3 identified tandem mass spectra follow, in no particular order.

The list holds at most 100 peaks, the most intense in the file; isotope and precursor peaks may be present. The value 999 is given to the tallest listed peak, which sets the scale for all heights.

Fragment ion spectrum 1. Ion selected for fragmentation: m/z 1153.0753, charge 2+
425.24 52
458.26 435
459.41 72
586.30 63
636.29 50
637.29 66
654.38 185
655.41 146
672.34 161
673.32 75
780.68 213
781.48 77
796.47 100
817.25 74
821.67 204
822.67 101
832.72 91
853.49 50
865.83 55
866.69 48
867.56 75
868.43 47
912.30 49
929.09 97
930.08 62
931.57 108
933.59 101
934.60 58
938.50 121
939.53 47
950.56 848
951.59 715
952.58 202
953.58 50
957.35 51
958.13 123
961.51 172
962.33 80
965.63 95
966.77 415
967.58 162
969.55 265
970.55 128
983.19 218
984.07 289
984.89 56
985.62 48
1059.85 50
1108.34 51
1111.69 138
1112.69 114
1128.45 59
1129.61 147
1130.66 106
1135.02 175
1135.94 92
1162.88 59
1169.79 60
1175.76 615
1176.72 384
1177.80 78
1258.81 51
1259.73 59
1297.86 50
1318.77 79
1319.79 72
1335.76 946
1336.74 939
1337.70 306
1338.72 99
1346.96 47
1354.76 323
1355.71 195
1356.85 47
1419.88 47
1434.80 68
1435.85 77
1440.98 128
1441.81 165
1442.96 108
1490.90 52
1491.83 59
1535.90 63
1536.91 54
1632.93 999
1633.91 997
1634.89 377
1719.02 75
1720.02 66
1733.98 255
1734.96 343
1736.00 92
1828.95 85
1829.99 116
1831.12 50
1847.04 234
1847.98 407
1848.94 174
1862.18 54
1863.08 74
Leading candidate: GTAAAAQTPTVC[Carbamidomethyl]PQPGPLQPGER via the M+1 peak - 0.99
Cleavages seen: 10 of 22
Annotated peaks:
425.24,b6-H2O
458.26,y4
459.41,y4+i
586.30,y5
654.38,b8-H2O
672.34,b8
673.32,b8+i
796.47,y7
817.25,y15^2
867.56,y16^2
931.57,y17^2
933.59,y9-NH3
934.60,y9-NH3+i
950.56,y9
958.13,y18-H2O^2
969.55,b11
970.55,b11+i
1111.69,b12-H2O
1112.69,b12-H2O+i
1129.61,b12
1130.66,b12+i
1175.76,y11
1176.72,y11+i
1318.77,y12-NH3
1319.79,y12-NH3+i
1335.76,y12
1336.74,y12+i
1354.76,b14
1355.71,b14+i
1490.90,b16-H2O
1491.83,b16-NH3
1535.90,y14
1536.91,y14+i
1632.93,y15
1633.91,y15+i
1719.02,b18
1720.02,b18+i
1733.98,y16
1828.95,b19-H2O
1829.99,b19-NH3
1831.12,b19-NH3+i
1847.04,b19

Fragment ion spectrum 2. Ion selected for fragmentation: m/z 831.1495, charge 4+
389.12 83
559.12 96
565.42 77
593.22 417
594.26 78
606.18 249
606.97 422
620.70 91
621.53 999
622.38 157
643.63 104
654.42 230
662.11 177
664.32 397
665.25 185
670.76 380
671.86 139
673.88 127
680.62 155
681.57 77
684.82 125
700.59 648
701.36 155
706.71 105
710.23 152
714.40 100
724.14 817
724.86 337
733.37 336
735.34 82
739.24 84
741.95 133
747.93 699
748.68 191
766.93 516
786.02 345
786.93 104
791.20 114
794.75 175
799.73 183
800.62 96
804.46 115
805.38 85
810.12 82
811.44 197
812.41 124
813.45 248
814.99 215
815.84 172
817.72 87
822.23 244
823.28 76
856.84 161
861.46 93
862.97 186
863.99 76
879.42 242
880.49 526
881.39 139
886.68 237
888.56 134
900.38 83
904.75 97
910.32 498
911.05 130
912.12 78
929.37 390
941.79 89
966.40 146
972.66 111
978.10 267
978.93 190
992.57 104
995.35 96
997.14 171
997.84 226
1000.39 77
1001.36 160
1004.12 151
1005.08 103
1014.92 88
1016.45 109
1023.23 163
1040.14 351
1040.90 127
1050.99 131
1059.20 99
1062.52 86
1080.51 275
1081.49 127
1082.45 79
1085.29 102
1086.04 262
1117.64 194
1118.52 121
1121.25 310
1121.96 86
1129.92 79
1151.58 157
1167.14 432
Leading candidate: AAEEVKTEEAAPKEPAM[Oxidation]ASAAAAGGSGSAAGFGGAGK via the M+1 peak - 0.98
Cleavages seen: 13 of 36
Annotated peaks:
389.12,y5
565.42,b11^2
593.22,y7
594.26,y7+i
664.32,y8
665.25,y8+i
700.59,b21^3
724.14,b22^3
735.34,y9
747.93,b23^3
766.93,b24^3
786.02,b25^3
879.42,y11
929.37,b31^3
966.40,y12
1040.14,b35^3
1062.52,y14-H2O
1080.51,y14
1081.49,y14+i
1121.25,b23^2
1151.58,y15

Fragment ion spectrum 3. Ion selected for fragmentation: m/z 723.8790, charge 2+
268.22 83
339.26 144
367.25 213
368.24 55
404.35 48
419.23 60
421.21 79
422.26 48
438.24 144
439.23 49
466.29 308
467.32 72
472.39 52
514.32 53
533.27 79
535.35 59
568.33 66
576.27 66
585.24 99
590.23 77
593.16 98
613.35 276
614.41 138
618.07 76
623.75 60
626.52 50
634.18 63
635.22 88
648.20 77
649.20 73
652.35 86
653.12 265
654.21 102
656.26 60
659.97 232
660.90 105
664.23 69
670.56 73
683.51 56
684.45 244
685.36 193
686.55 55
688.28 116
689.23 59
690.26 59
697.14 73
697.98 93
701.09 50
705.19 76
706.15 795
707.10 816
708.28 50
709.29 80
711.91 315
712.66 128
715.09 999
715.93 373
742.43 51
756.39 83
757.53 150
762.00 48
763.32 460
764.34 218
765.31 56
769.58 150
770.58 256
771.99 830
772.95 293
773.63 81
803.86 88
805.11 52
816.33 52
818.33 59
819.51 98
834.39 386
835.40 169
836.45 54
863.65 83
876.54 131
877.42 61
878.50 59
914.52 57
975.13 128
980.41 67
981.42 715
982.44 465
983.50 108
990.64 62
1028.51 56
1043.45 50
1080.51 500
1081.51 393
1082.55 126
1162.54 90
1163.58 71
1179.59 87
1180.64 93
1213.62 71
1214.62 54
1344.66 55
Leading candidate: GPLVVFAN[Deamidated]DEGISK - 0.95
Precursor error: +2.2 ppm
Cleavages seen: 9 of 13
Annotated peaks:
268.22,b3
339.26,a4
367.25,b4
368.24,b4+i
404.35,y4
438.24,a5
466.29,b5
467.32,b5+i
533.27,y5
613.35,b6
614.41,b6+i
648.20,y6
684.45,b7
715.09,prec-H2O^2
763.32,y7
764.34,y7+i
816.33,y8-H2O
834.39,y8
835.40,y8+i
914.52,b9
981.42,y9
982.44,y9+i
1043.45,b10
1080.51,y10
1081.51,y10+i
1162.54,y11-NH3
1163.58,y11-NH3+i
1179.59,y11
1213.62,b12
1214.62,b12+i

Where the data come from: The biological source of the sample is Chlamydomonas reinhardtii. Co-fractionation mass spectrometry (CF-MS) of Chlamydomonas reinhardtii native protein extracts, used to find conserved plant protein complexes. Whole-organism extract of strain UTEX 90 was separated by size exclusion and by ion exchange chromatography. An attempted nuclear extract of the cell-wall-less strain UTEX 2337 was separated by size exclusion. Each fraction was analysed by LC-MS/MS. Native lysis (liquid N2 grinding, freeze-thaw, NP40 buffer, sonication) or CelLytic PN nuclear extraction; SEC (BioSep-SEC-s4000) or mixed-bed ion exchange (PolyWAX-PolyWAX-PolyCAT); trypsin digestion (SP3 or in solution); C18 desalting; 75 min topspeed CID LC-MS/MS on Orbitrap Fusion or Fusion Lumos. Peptides were produced with trypsin as the protease. Fragment masses are of low resolution, good to about 0.5 m/z.